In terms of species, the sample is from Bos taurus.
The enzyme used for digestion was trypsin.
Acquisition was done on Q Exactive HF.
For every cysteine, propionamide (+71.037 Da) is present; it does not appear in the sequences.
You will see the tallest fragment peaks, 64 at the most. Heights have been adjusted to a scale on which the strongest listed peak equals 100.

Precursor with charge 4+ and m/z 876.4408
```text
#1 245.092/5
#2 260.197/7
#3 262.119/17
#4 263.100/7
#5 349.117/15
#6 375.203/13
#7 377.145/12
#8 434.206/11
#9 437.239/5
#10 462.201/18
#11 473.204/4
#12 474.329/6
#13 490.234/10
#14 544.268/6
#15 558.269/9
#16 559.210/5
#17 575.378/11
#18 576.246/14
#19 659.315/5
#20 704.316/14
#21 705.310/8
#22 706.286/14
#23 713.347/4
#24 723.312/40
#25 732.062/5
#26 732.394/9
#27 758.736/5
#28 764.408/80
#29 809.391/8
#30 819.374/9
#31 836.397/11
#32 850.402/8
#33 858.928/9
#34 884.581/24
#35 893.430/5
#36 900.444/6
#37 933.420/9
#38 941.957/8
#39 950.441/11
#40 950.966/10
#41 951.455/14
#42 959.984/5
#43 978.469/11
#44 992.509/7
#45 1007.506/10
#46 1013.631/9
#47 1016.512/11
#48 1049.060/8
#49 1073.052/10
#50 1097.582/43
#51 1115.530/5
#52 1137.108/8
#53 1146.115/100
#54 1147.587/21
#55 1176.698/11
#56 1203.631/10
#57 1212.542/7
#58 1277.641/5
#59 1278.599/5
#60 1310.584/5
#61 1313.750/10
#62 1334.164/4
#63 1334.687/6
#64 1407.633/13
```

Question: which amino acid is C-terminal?
K (lysine).

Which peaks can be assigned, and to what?
y2 260.20, y4 474.33, y5 575.38, y8 884.58, y9 1013.63, y10 1176.70, y11 1313.75, y16²⁺ 992.51, y17²⁺ 1049.06, y18²⁺ 1097.58, y18³⁺ 732.06, y19²⁺ 1146.12, y19³⁺ 764.41, y20²⁺ 1203.63, y22²⁺ 1334.16, b3 349.12, b4 462.20, b5 576.25, b6 723.31, b7 836.40, b8 950.44, b10 1212.54, y19-H2O²⁺ 1137.11, b5-NH3 559.21, b6-CH4SO 659.32, b6-H2O 705.31, b6-NH3 706.29, b7-NH3 819.37, b8-NH3 933.42, a4 434.21, internal NF 262.12, internal INF 375.20, internal NFD 377.15, internal PPIE 437.24, internal LNFD 490.23, internal PPIEEF 713.35, y18³⁺+i 732.39

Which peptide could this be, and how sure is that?
M(+15.99)SNINFLNFDPPIEEFHQHYEPLVTTLIK (prob. 0.99)

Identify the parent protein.
Prenylcysteine oxidase 1 (PCYOX1, F1N2K1), residues 324 to 352.

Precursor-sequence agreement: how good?
The calculated value is m/z 876.4392, and the resulting error is +1.8 ppm.